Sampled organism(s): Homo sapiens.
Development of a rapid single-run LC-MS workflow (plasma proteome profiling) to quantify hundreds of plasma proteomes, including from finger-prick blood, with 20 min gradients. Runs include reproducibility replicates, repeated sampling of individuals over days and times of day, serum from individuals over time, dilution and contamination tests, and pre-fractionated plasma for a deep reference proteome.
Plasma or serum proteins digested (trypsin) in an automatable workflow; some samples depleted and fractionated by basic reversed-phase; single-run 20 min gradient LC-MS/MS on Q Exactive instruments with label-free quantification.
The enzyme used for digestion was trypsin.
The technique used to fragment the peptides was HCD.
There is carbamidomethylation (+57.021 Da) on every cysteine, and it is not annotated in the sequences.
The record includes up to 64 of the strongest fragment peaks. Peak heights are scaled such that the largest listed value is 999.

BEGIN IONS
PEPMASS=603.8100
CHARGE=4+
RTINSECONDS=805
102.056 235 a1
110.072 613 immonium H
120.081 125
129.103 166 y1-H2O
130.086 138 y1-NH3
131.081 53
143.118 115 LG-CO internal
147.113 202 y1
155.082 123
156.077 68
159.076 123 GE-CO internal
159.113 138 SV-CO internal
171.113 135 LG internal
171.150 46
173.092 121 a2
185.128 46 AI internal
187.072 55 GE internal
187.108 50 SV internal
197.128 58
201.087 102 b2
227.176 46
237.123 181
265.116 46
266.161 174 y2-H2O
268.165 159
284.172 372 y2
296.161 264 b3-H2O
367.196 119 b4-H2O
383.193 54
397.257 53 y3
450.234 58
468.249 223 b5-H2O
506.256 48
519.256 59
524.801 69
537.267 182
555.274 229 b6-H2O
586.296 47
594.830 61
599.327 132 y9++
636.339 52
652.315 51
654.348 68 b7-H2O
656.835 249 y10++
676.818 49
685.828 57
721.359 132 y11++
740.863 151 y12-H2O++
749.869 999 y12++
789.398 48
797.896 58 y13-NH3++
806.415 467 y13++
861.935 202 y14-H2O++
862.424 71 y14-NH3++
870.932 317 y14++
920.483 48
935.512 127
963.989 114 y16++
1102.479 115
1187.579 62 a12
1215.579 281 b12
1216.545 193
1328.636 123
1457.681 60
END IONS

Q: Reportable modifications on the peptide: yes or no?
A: No modifications to list.

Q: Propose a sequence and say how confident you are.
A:
- EAIATSVELGEDWERTEVLHK | 0.99